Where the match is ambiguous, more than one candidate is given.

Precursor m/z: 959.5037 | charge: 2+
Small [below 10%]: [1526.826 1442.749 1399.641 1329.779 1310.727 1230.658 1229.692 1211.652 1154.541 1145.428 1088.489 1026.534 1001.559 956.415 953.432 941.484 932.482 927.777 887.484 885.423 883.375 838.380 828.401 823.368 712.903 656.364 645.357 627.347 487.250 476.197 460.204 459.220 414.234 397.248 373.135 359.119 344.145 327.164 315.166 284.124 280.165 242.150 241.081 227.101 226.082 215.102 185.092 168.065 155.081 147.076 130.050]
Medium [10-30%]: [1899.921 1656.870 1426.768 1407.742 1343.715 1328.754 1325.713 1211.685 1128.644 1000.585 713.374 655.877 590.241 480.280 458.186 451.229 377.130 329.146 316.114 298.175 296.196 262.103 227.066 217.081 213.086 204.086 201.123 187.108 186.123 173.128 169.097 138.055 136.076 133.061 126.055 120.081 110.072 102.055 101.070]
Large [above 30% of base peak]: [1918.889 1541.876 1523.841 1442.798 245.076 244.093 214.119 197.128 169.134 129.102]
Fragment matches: 133.061 = y1 +N | 262.103 = y2 +E | 377.130 = y3 +D | 476.197 = y4 +V | 590.241 = y5 +N | 197.128 = b2 +VP | 296.196 = b3 +V | 397.248 = b4 +T | 645.357 = b6 +TF | 887.484 = b8 +KN | 1000.585 = b9 +L | 1128.644 = b10 +Q | 1229.692 = b11 +T | 1328.754 = b12 +V | 1442.798 = b13 +N | 1541.876 = b14 +V | 1656.870 = b15 +D | 244.093 = y2-H2O | 245.076 = y2-NH3 | 359.119 = y3-H2O | 458.186 = y4-H2O | 480.280 = b5-H2O | 627.347 = b6-H2O | 1211.685 = b11-H2O | 1310.727 = b12-H2O | 655.877 = b12-H2O++ | 656.364 = b12-NH3++ | 712.903 = b13-H2O++ | 1523.841 = b14-H2O | 169.134 = a2 | 173.128 = int(VT-CO) | 186.123 = int(VN-CO) | 187.108 = int(VD-CO) | 201.123 = int(VT) | 214.119 = int(VN) | 215.102 = int(VD) | 242.150 = int(LQ) | 280.165 = int(PVT-H2O) | 298.175 = int(PVT) | 315.166 = int(TVN) | 329.146 = int(NVD) | 344.145 = int(VDE) | 414.234 = int(TVNV) | 101.070 = immonium Q | 102.055 = immonium E | 120.081 = immonium F
Plausible peptides:
  VPVTTFKNLQTVNVDEN | 0.99
Chemical formula: C84H136N22O29 | Matched intensity: 57% | Protein match: Large ribosomal subunit protein eL31 (Rpl31, P62900) | Location: 109-125 | Residues the ladder does not order: V1-P2, T5-F6, K7-N8

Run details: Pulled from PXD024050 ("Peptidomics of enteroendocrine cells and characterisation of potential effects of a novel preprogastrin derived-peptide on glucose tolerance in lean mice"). The sample was taken from Mus musculus. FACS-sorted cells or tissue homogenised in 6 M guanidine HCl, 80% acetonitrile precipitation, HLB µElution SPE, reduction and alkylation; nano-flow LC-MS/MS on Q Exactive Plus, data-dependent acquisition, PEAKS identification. Peptides analyzed as is, no protease digest.